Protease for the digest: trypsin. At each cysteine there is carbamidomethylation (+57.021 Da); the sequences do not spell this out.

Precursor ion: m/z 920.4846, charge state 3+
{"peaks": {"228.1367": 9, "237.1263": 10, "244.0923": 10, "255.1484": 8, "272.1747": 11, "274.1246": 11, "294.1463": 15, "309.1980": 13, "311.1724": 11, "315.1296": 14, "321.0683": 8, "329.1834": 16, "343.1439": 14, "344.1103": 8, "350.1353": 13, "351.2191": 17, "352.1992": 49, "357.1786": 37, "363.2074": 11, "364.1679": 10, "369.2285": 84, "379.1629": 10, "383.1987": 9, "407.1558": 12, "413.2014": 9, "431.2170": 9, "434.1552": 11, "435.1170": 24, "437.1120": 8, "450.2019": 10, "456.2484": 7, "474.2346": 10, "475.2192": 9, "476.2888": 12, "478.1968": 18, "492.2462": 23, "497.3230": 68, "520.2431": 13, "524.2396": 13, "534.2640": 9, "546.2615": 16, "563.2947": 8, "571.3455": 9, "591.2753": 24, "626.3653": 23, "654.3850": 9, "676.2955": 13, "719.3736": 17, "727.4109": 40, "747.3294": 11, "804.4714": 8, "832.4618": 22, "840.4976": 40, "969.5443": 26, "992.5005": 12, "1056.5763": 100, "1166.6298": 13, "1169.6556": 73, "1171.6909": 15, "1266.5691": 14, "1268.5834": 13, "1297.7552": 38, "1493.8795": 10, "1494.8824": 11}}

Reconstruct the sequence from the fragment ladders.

The precursor is at m/z 920.4846, its charge is 3+, and its neutral mass is 2758.432 Da.

y ladder as read from the C-terminus, with water plus a proton (19.018) as the base:
y2 272.1747: +253.1569 = possibly P + R (order not shown)
y3 369.2285: +97.0538 = P
y4 497.3230: +128.0945 = K
y5 626.3653: +129.0423 = E
y6 727.4109: +101.0456 = T
y7 840.4976: +113.0867 = L/I
y8 969.5443: +129.0467 = E
y9 1056.5763: +87.0320 = S
y10 1169.6556: +113.0793 = L/I
y11 1297.7552: +128.0996 = K
y13 1493.8795: +196.1243 = possibly P + V (order not shown)
From the end of the y ladder to the whole peptide (MH+): 1265.56 = residues not identified by this step

The b series goes from the N-terminus, and its starting value is a proton (1.007):
b ion 228.1367: +227.1294 = possibly A + R, or L/I + N, or Q + V (order not shown)
b ion 357.1786: +129.0419 = E
b ion 520.2431: +163.0645 = Y
b ion 591.2753: +71.0322 = A
b ion 719.3736: +128.0983 = K
b ion 832.4618: +113.0882 = L/I
b ion 992.5005: +160.0387 = C(+57.02)
b ion 1266.5691: +274.0686 = possibly C(+57.02) + N (order not shown)

Partial sequence: {227.1294}EYAKLC{274.0686}{196.1243}KLSELTEKP{253.1569}. Any L could be I.

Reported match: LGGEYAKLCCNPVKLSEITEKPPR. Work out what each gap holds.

LGG weighs 227.127, for the gap of 227.1294.
C[Carbamidomethyl]N weighs 274.074, for the gap of 274.0686.
PV weighs 196.121, for the gap of 196.1243.
PR weighs 253.154, for the gap of 253.1569.
The peptide's calculated mass is 2758.415 Da.

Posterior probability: 0.99
Fragment annotation: 228.14 b(3), 244.09 internal GGE, 255.15 y(2)-NH3, 272.17 y(2), 274.12 internal LC, 311.17 internal NPV, 321.07 internal CC, 329.18 a(4), 350.14 internal GEY, 351.22 y(3)-H2O, 352.20 y(3)-NH3, 357.18 b(4), 363.21 internal YAK, 369.23 y(3), 407.16 internal GGEY, 431.22 internal SEIT, 434.16 internal LCC, 435.12 internal CCN, 456.25 internal TEKP, 476.29 internal YAKL, 492.25 a(5), 497.32 y(4), 520.24 b(5), 591.28 b(6), 626.37 y(5), 654.39 internal PVKLSE, 719.37 b(7), 727.41 y(6), 804.47 y(14)^2, 832.46 b(8), 840.50 y(7), 969.54 y(8), 992.50 b(9), 1056.58 y(9), 1169.66 y(10), 1266.57 b(11), 1297.76 y(11), 1493.88 y(13), 1494.88 y(13) isotope